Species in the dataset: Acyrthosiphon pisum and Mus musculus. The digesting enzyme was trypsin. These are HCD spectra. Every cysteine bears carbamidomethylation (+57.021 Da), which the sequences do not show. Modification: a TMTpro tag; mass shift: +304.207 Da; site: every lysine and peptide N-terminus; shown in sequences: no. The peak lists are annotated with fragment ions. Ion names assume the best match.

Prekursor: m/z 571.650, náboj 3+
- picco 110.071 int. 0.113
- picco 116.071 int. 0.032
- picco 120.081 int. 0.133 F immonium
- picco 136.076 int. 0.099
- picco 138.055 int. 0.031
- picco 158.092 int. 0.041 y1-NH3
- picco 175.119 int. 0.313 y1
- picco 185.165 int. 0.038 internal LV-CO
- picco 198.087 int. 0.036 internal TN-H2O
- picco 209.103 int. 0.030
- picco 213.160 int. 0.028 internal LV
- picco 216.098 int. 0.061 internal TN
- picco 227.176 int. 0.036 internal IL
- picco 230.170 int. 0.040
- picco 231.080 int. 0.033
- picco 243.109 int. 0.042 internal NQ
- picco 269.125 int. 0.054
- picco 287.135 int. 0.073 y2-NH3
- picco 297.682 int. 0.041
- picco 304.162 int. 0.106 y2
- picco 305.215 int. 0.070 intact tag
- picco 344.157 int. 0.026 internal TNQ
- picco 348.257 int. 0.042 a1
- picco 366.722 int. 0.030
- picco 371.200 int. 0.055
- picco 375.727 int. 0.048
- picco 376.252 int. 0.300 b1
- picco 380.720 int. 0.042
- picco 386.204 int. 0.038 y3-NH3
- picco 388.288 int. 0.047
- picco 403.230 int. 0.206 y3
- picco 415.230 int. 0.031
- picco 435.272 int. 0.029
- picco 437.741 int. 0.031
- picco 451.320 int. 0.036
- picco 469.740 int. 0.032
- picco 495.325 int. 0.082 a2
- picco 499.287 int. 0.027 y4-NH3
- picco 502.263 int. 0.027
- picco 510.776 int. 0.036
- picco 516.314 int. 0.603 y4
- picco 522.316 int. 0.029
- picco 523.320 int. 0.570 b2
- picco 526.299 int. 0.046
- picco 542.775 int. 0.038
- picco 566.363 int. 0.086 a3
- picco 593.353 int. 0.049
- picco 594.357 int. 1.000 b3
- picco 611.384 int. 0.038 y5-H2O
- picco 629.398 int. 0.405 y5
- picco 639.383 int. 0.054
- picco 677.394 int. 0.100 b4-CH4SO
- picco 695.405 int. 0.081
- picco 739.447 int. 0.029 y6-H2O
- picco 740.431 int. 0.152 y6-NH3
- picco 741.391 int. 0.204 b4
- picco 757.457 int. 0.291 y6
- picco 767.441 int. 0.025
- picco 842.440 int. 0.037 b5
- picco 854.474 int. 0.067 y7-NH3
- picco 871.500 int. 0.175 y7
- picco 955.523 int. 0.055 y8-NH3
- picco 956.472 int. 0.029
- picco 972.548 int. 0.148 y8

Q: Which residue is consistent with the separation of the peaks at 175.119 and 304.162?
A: The match is glutamate (E): gap 129.043, residue mass 129.043.

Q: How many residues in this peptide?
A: Length: 12 residues.

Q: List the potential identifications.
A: AFAM(+15.99)TNQILVER, 99%

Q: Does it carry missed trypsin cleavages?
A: It has none.

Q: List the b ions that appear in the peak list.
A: b1, b2, b3, b4 and b5.

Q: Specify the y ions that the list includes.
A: y1, y2, y3, y4, y5, y6, y7 and y8.